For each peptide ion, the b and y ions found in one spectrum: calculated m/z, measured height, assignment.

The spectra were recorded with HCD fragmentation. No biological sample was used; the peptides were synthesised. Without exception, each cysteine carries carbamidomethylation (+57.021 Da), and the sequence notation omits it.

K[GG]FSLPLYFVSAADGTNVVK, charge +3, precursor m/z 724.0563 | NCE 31
	147.113 110 y1
	246.181 90 y2
	344.195 70 b5 2+
	345.250 30 y3
	390.214 50 b2
	400.737 30 b6 2+
	459.293 70 y4
	477.246 20 b3
	481.251 20 y10 2+
	482.269 230 b7 2+
	555.803 190 b8 2+
	560.340 50 y5
	590.330 210 b4
	605.337 30 b9 2+
	617.362 330 y6
	648.853 50 b10 2+
	687.382 20 b5
	732.389 400 y7
	800.466 550 b6
	803.426 710 y8
	847.462 20 y16 2+
	856.438 40 b15 2+
	874.463 390 y9
	961.495 1000 y10
	963.530 970 b7
	964.512 470 y18 2+
	1060.563 200 y11
	1110.598 380 b8
	1207.632 60 y12
	1209.667 40 b9

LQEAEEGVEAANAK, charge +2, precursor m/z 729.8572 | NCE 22
	147.113 50 y1
	218.150 70 y2
	242.150 1000 b2
	332.193 160 y3
	371.193 400 b3
	403.230 140 y4
	442.230 230 b4
	474.267 180 y5
	571.272 230 b5
	603.310 390 y6
	609.286 80 y12 2+
	673.315 190 y13 2+
	700.315 250 b6
	702.378 110 y7
	757.336 70 b7
	759.400 580 y8
	856.405 170 b8
	888.442 420 y9
	985.447 70 b9
	1017.485 340 y10
	1056.484 60 b10
	1088.522 370 y11
	1127.521 70 b11
	1217.564 820 y12
	1241.564 30 b12
	1312.602 30 b13

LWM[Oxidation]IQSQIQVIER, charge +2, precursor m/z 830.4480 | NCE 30
	175.119 230 y1
	300.171 400 b2
	304.162 220 y2
	417.246 310 y3
	447.206 720 b3
	516.314 190 y4
	560.290 90 b4
	644.373 280 y5
	680.866 20 y11 2+
	688.349 30 b5
	757.457 270 y6
	775.381 30 b6
	885.515 240 y7
	972.547 1000 y8
	1100.606 980 y9
	1213.690 750 y10
	1360.725 180 y11

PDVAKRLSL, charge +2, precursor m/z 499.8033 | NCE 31
	132.102 50 y1
	213.087 970 b2
	219.134 50 y2
	312.155 300 b3
	334.198 30 b6 2+
	383.193 60 b4
	393.763 350 y7 2+
	434.256 150 b8 2+
	451.277 360 y8 2+
	488.319 160 y4
	616.414 380 y5
	687.451 920 y6
	786.520 870 y7
	901.547 1000 y8

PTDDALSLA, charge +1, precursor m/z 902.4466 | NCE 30
	199.108 110 b2
	314.135 450 b3
	429.162 800 b4
	500.199 1000 b5
	613.283 380 b6
	700.315 210 b7
	813.399 70 b8

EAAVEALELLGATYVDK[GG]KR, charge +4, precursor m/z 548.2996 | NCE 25
	175.119 10 y1
	201.087 20 b2
	371.193 20 b4
	422.238 40 y10 3+
	459.933 20 y11 3+
	461.759 20 y6 2+
	500.235 20 b5
	512.283 60 y7 2+
	547.801 70 y8 2+
	571.272 90 b6
	576.312 1000 y9 2+
	632.854 400 y10 2+
	660.379 30 y4
	684.356 60 b7
	689.396 230 y11 2+
	753.917 190 y12 2+
	759.447 20 y5
	810.459 20 y13 2+
	813.399 140 b8
	845.978 20 y14 2+
	910.499 20 y15 2+
	922.510 10 y6
	926.483 80 b9

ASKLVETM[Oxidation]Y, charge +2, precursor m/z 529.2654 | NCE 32
	159.076 230 b2
	182.081 1000 y1
	287.171 310 b3
	314.687 30 b6 2+
	329.117 760 y2
	365.211 80 b7 2+
	400.255 750 b4
	430.164 380 y3
	438.728 50 b8 2+
	499.324 590 b5
	559.207 50 y4
	628.366 370 b6
	658.275 50 y5
	729.414 520 b7
	771.359 30 y6
	876.450 220 b8
	899.454 140 y7
	986.486 100 y8

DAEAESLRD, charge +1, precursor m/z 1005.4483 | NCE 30
	187.071 50 b2
	316.114 80 b3
	387.151 110 b4
	403.230 40 y3
	490.262 230 y4
	516.194 70 b5
	603.226 50 b6
	619.305 30 y5
	690.342 230 y6
	819.384 30 y7
	872.411 230 b8
	890.421 1000 y8